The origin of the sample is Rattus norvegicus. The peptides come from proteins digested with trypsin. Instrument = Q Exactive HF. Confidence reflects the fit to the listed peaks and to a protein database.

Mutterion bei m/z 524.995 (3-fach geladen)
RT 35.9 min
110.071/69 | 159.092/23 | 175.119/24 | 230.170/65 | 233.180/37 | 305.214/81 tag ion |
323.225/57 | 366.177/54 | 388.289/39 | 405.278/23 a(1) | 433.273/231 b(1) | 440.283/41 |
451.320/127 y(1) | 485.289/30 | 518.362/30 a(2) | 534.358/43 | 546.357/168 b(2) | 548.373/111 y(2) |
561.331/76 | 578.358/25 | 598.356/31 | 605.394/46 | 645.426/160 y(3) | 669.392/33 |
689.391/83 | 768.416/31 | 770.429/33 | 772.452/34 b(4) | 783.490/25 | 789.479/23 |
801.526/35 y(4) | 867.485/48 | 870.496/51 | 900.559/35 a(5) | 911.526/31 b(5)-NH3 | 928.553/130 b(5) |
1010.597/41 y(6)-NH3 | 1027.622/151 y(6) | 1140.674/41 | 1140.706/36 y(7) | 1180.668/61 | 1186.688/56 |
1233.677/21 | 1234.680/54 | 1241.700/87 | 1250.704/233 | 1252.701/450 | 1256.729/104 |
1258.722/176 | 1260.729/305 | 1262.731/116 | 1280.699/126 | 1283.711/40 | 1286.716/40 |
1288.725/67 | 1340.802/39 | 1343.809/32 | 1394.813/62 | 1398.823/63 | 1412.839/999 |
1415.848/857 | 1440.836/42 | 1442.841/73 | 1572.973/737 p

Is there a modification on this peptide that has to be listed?
Yes; a TMTpro tag on the N-terminus and a TMTpro tag on K8.

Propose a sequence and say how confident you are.
  (+304.21)-QIPERPPK(+304.21)	0.99

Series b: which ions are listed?
b1, b2, b4 and b5.

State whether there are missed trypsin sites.
No missed sites.

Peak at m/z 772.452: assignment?
The signal at m/z 772.452 corresponds to b(4), namely the first 4 residues (QIPE), charge 1+.

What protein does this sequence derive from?
NHS-like 2 (Nhsl2, A0ABK0LAX7), residues 488 to 495.